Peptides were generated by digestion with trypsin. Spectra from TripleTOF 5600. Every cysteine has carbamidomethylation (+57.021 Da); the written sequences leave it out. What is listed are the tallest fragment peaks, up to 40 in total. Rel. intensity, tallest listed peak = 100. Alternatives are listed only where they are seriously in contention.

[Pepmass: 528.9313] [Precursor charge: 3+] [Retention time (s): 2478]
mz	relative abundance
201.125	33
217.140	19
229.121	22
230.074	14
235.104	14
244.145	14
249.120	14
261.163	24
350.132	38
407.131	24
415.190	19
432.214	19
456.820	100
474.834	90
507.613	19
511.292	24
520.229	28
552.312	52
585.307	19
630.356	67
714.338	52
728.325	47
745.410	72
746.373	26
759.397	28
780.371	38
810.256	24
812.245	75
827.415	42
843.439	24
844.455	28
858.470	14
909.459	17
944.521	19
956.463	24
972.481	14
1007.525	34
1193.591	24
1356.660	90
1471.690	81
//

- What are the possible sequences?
  LDYGEYVDKNNVR
Confidence: fairly confident
Lower-ranked matches: none close

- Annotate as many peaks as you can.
  201.125 -> a_2 | 229.121 -> b_2 | 630.356 -> y_5 | 745.410 -> y_6 | 844.455 -> y_7 | 1007.525 -> y_8 | 1193.591 -> y_10 | 1356.660 -> y_11 | 1471.690 -> y_12

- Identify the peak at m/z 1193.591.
  For m/z 1193.591, the assignment is y_10: the last 10 residues (GEYVDKNNVR), charge 1+.